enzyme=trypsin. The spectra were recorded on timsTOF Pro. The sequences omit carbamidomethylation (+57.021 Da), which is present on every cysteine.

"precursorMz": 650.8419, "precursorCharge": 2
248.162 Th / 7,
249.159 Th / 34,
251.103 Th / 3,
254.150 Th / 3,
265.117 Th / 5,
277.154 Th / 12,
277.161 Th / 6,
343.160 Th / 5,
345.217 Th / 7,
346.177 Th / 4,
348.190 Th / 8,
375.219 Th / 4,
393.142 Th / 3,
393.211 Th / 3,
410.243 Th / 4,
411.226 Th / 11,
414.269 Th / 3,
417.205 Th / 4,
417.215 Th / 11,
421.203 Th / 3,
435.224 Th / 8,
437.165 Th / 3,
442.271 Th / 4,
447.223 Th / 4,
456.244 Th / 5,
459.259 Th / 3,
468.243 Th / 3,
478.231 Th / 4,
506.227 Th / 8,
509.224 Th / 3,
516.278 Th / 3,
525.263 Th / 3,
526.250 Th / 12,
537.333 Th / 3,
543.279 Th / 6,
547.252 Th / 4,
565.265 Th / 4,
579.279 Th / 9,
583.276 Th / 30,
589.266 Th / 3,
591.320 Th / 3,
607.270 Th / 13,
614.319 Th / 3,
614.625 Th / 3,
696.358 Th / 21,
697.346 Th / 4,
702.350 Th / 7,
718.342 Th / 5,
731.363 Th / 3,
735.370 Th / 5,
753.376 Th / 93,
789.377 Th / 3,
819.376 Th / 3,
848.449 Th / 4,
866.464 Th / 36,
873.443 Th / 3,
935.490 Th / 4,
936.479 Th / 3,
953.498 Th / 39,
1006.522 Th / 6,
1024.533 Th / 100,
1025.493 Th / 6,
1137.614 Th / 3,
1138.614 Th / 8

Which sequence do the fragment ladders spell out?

The precursor's neutral mass is 1299.669 Da, given m/z 650.8419 and charge 2+.

y series, read from the C-terminus, starting from water plus a proton (19.018):
y2 248.162: +229.144 = a mass that would fit K + T
y3 411.226: +163.064 = Y
y4 526.250: +115.024 = D
y5 583.276: +57.026 = G
y6 696.358: +113.082 = L/I
y7 753.376: +57.018 = G
y8 866.464: +113.088 = L/I
y9 953.498: +87.034 = S
y10 1024.533: +71.035 = A
y11 1137.614: +113.081 = L/I
Step from the final y ion to the whole peptide (MH+): 163.06 = Y

b ions read from the N-terminal end; the starting point is a proton (1.007):
b2 277.154: +276.147 = a mass that would fit L/I + Y
b3 348.190: +71.036 = A
b4 435.224: +87.034 = S

That gives YLASLGLGDY[gap 229.144]; these steps do not settle the rest. Each L may be isoleucine.

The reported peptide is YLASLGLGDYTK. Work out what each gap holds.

229.144 = TK (calculated 229.143)
Its calculated mass is 1299.671 Da, and the precursor gives 1299.669.

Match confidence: 99%
Fragment matches: 248.162 (y2) | 411.226 (y3) | 526.250 (y4) | 583.276 (y5) | 696.358 (y6) | 753.376 (y7) | 866.464 (y8) | 953.498 (y9) | 1024.533 (y10) | 1137.614 (y11) | 277.154 (b2) | 348.190 (b3) | 435.224 (b4) | 393.211 (y3-H2O) | 509.224 (y4-NH3) | 565.265 (y5-H2O) | 735.370 (y7-H2O) | 848.449 (y8-H2O) | 935.490 (y9-H2O) | 936.479 (y9-NH3) | 468.243 (y9-H2O^2) | 1006.522 (y10-H2O) | 417.215 (b4-H2O) | 249.159 (a2) | 265.117 (int YT) | 343.160 (int GLGD) | 437.165 (int GDYT)